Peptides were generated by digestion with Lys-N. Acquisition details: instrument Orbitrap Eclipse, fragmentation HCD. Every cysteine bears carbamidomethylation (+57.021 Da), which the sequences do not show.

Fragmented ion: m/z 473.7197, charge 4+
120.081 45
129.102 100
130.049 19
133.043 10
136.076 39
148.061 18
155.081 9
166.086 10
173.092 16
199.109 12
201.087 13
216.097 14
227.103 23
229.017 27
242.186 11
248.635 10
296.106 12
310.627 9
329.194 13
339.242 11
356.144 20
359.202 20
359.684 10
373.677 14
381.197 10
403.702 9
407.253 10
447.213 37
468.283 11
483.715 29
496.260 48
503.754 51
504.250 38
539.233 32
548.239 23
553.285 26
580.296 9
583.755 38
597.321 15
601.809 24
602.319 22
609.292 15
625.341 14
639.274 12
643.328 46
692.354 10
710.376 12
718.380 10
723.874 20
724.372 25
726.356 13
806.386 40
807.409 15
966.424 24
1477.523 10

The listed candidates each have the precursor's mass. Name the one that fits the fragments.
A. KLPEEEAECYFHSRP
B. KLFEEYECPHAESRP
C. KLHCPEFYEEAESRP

Option: A; peptide: KLPEEEAECYFHSRP. Matches (b and y ions) = 15 for A, 2 for B and 2 for C.

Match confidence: 99%
Fragment ions: {"496.260": "y4", "643.328": "y5", "120.081": "immonium F", "806.386": "y6", "136.076": "immonium Y", "583.755": "y9^2+", "539.233": "y8-18^2+", "483.715": "y7^2+", "966.424": "y7", "548.239": "y8^2+", "227.103": "internal PE", "359.202": "y3", "356.144": "internal PEE", "173.092": "internal EA-28", "597.321": "b5", "201.087": "internal EA", "726.356": "b6", "639.274": "y10-18^2+", "199.109": "internal PE-28", "468.283": "b4", "242.186": "b2", "339.242": "b3", "133.043": "immonium C(cam)", "248.635": "y4^2+", "381.197": "internal HSR", "403.702": "y6^2+", "580.296": "b5-17"}